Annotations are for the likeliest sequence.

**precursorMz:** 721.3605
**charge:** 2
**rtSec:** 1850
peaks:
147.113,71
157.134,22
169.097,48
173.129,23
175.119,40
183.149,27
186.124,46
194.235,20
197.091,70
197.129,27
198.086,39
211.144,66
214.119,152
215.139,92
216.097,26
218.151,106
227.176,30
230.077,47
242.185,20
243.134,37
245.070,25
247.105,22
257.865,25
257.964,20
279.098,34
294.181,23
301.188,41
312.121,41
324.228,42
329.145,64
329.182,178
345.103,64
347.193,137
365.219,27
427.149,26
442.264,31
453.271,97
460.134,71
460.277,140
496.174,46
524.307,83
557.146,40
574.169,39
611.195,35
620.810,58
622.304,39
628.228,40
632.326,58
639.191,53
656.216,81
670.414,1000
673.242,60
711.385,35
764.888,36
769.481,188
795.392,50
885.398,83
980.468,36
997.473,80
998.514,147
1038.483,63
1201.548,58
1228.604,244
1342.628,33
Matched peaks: y1 = 147.11, int. PI-CO = 183.15, a2 = 186.12, b2-NH3 = 197.09, int. VP = 197.13, int. PI = 211.14, b2 = 214.12, int. IE-CO = 215.14, y2 = 218.15, int. II = 227.18, int. ND = 230.08, int. IE = 243.13, b3-NH3 = 312.12, int. PII = 324.23, b3 = 329.15, y3-H2O = 329.18, int. NDD = 345.10, y3 = 347.19, b4-NH3 = 427.15, y4-H2O = 442.26, int. PIIE = 453.27, int. DDND = 460.13, y4 = 460.28, int. PIIEA = 524.31, b6-NH3 = 656.22, y6 = 670.41, b6 = 673.24, y7 = 769.48, y11 = 1228.60
Suggested sequence: VNDDNDVPIIEAK
Reliability: 99%
Modifications: none | Error: -2.2 ppm | Bond coverage: 8 of 12 | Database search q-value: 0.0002 | Precursor neutral mass: 1440.706 Da | Order not shown by the fragments: V1-N2, D4-D6, P8-I9

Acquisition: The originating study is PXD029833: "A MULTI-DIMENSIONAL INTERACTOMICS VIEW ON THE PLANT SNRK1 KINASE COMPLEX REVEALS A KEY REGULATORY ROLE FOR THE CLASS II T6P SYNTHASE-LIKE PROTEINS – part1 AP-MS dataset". The biological material was derived from Arabidopsis thaliana. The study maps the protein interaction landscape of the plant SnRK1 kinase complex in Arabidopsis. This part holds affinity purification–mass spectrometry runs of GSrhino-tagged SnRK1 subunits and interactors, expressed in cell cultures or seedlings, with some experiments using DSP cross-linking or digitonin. Proteolysis was carried out with trypsin.